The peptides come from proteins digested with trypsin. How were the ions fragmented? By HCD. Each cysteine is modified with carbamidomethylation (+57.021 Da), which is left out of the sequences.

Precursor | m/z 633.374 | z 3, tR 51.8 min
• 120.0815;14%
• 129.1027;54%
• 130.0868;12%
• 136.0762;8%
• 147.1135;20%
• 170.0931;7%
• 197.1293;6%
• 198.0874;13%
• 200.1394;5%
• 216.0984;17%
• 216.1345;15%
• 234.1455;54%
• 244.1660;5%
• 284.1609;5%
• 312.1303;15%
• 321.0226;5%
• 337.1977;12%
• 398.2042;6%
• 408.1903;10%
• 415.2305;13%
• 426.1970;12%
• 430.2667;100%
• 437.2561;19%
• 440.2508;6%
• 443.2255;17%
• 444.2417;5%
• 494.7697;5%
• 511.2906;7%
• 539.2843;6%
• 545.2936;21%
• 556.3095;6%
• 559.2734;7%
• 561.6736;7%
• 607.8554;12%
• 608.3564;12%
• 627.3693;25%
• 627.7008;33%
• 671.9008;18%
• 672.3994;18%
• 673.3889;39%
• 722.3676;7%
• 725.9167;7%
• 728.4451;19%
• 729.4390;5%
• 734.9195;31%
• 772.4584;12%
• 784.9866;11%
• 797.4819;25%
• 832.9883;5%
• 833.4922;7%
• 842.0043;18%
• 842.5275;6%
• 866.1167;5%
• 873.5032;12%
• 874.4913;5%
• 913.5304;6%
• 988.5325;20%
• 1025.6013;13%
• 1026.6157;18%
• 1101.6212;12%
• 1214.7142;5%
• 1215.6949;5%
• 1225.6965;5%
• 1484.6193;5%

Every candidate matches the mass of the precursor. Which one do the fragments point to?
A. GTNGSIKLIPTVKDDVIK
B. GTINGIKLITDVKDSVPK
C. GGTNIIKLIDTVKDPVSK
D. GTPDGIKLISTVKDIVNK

Selected: C, GGTNIIKLIDTVKDPVSK. How many b and y ions match? 2 for A, 20 for B, 24 for C and 1 for D.

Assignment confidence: near certain
Peak identities: 147.11 -> y1+; 234.15 -> y2+; 430.27 -> y4+; 545.29 -> y5+; 673.39 -> y6+; 337.20 -> y6++; 772.46 -> y7+; 873.50 -> y8+; 437.26 -> y8++; 988.53 -> y9+; 494.77 -> y9++; 1101.62 -> y10+; 607.86 -> y11++; 671.90 -> y12++; 728.45 -> y13++; 784.99 -> y14++; 842.00 -> y15++; 561.67 -> y15+++; 216.10 -> b3+; 443.23 -> b5+; 556.31 -> b6+; 797.48 -> b8+; 1025.60 -> b10+; 734.92 -> b14++; 832.99 -> b16++; 129.10 -> y1-H2O+; 130.09 -> y1-NH3+; 216.13 -> y2-H2O+; 833.49 -> y15-NH3++; 198.09 -> b3-H2O+; 312.13 -> b4-H2O+; 426.20 -> b5-NH3+; 539.28 -> b6-NH3+; 725.92 -> b14-H2O++; 415.23 -> a5+; 627.37 -> precursor-H2O+++; 627.70 -> precursor-NH3+++; 197.13 -> internal PV; 284.16 -> internal PVS; 440.25 -> internal VKDP; 608.36 -> y11++ 13C; 672.40 -> y12++ 13C